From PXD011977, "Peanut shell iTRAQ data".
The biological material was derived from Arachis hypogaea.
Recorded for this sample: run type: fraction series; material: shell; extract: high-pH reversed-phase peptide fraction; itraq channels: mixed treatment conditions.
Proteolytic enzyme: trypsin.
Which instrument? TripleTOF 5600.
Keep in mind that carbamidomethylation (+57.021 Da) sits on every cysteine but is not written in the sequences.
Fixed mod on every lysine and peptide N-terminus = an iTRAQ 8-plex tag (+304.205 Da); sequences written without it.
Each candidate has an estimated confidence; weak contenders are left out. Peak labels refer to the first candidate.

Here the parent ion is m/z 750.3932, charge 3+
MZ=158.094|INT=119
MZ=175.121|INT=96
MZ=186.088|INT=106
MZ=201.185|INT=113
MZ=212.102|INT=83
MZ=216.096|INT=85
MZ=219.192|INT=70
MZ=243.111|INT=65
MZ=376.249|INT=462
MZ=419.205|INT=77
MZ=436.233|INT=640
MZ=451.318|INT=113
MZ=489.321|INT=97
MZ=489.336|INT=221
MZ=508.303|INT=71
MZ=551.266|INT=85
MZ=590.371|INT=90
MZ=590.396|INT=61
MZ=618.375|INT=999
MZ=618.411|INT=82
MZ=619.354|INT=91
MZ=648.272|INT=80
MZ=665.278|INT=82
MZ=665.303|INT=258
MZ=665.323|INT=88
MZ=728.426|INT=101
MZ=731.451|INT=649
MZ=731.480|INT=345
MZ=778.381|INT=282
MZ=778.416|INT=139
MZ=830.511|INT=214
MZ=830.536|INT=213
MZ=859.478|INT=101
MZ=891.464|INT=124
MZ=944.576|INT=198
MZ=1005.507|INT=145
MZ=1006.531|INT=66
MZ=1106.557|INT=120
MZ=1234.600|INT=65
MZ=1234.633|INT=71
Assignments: 158.094: y1-NH3, 175.121: y1, 186.088: internal NA, 216.096: internal TN, 243.111: internal NAG, 376.249: b1, 419.205: y4-NH3, 436.233: y4, 489.336: b2, 551.266: y5, 590.371: a3, 618.375: b3, 648.272: y6-NH3, 665.303: y6, 731.451: b4, 778.381: y7, 830.536: b5, 891.464: y8, 944.576: b6, 1005.507: y9, 1106.557: y10, 1234.633: y12
Suggested sequence: ALELVNAGATNLINDGGFR (0.99)
Mods: only the fixed ones
Calculated monoisotopic mass: 2248.2118 Da
Bonds covered: 15 of 18
Order not shown by the fragments: G8-A9, G16-F18